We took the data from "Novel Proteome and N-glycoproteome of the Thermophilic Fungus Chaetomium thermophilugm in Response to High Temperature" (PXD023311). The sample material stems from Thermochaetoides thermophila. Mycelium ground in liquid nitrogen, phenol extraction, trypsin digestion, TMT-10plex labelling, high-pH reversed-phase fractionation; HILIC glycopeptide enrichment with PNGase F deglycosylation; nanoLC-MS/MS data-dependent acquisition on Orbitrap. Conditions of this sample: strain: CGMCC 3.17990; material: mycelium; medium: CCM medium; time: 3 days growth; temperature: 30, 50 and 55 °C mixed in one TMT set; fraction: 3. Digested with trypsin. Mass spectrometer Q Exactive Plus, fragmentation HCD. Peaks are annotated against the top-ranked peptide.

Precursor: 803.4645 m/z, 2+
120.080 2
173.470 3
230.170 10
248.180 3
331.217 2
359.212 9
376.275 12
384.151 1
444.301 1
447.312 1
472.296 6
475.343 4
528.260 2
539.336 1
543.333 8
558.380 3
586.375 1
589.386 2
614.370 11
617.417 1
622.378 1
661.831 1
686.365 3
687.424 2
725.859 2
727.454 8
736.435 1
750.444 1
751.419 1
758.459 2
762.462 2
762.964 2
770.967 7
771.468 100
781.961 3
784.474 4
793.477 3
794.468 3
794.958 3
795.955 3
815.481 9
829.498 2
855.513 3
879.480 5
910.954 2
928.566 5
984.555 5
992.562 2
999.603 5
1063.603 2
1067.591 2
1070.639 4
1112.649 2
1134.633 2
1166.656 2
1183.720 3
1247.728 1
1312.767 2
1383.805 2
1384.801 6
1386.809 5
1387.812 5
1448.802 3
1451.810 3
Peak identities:
376.275 → y1
475.343 → y2
622.378 → y3
751.419 → y4
879.480 → y6
992.562 → y7
1063.603 → y8
1134.633 → y9
1247.728 → y10
359.212 → b1
472.296 → b2
543.333 → b3
614.370 → b4
727.454 → b5
784.474 → b6
855.513 → b7
984.555 → b8
558.380 → y3-64
687.424 → y4-64
758.459 → y5-64
815.481 → y6-64
928.566 → y7-64
999.603 → y8-64
1070.639 → y9-64
1183.720 → y10-64
1067.591 → b9-64
1166.656 → b10-64
331.217 → a1
444.301 → a2
586.375 → a4
771.468 → parent-64^2+
794.958 → parent-17^2+
230.170 → tag ion
Top candidate: [TMT6plex]-ELAALGAEM[Oxidation]VK[TMT6plex] (0.99)
Elemental formula: C65[13C]8H126N14[15N]2O21S | Monoisotopic mass: 1604.9213 Da | Intensity explained: 76% | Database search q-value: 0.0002 | Source protein: NmrA-like domain-containing protein (CTHT_0072310, G0SFV9) | Position in protein: 52-62 | Protein's organism: Chaetomium thermophilum | Measured neutral mass: 1604.914 Da